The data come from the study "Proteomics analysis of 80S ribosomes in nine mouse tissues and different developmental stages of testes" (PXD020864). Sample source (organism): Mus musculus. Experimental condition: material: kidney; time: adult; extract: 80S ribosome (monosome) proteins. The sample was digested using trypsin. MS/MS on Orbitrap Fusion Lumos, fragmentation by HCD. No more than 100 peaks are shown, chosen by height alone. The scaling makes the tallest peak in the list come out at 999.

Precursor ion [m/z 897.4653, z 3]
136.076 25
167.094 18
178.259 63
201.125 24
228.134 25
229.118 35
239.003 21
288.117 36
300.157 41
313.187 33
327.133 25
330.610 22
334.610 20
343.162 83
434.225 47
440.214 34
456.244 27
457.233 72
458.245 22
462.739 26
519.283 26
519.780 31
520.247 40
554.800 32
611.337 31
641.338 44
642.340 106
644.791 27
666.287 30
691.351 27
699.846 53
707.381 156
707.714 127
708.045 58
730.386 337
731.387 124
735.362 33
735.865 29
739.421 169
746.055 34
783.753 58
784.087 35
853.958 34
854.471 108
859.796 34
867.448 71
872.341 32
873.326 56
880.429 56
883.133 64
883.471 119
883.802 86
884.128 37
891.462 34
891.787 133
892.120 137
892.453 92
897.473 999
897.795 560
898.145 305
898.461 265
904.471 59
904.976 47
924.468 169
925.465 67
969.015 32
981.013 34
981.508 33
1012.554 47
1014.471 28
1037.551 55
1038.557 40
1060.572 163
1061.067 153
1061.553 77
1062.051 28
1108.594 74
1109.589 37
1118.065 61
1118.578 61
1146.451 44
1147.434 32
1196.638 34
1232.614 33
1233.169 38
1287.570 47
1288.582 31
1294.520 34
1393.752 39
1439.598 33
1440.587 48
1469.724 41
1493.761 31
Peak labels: internal-LD-CO 201.125; b2 228.134; internal-LD 229.118; internal-PSK 313.187; b3 343.162; y9++ 434.225; b4 456.244; internal-LDLD 457.233; y10++ 462.739; y11++ 519.283; y6 520.247; y12++ 554.800; y13++ 611.337; b14++ 699.846; y8 730.386; y8 13C 731.387; b15++ 735.362; b15++ 13C 735.865; y19++ 853.958; y9 867.448; b8 883.471; precursor-H2O+++ 891.462; precursor-NH3+++ 891.787; precursor-NH3+++ 13C 892.120; precursor-NH3+++ 13C2 892.453; precursor+++ 897.473; y20++ 904.471; y20++ 13C 904.976; y10 924.468; y10 13C 925.465; b20++ 981.013; b20++ 13C 981.508; y11 1037.551; y11 13C 1038.557; y23++ 1060.572; y23++ 13C 1061.067; y12 1108.594; y12 13C 1109.589; y24++ 1118.065; b15 1469.724; y17 1493.761
Rank 1: (+43.01)-ALDLDPSKTNVSGGAIALGHPLGGSGSR (prob. 70%)
Observed mass: 2689.374 Da